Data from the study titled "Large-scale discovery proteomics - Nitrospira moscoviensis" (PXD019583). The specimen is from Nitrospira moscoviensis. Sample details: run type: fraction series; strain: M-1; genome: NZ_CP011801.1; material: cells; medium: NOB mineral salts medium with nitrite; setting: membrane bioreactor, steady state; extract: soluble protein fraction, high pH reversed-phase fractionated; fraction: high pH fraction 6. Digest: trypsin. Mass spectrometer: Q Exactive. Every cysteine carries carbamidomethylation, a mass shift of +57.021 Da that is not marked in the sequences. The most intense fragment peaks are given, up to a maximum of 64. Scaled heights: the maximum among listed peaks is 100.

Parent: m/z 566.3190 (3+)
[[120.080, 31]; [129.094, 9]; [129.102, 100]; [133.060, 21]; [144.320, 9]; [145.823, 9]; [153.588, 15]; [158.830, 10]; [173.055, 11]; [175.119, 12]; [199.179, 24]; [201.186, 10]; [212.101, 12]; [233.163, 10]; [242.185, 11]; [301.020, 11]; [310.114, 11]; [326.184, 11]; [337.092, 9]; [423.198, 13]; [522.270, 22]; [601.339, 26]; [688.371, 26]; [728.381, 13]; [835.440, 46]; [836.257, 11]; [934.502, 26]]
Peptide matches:
* LKVGDHLVFSPSNKR (90%)
Mods: none; Formula: C76H125N23O21; Calculated mass: 1695.9420 Da; Mass error: -4.0 ppm; Cleavages seen: 6 of 14; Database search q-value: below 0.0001; From protein: sulfate adenylyltransferase (cysNC, A0A0K2G723); Position in protein: 253-267; Organism: Nitrospira moscoviensis; Precursor neutral mass: 1695.935 Da; Order taken from the database: L1-K2, V3-L7, P11-K14
Ions assigned: 175.12 is y1, 601.34 is y5, 688.37 is y6, 835.44 is y7, 934.50 is y8, 728.38 is y13²⁺, 242.19 is b2, 310.11 is int. GDH, 423.20 is int. GDHL, 120.08 is immonium F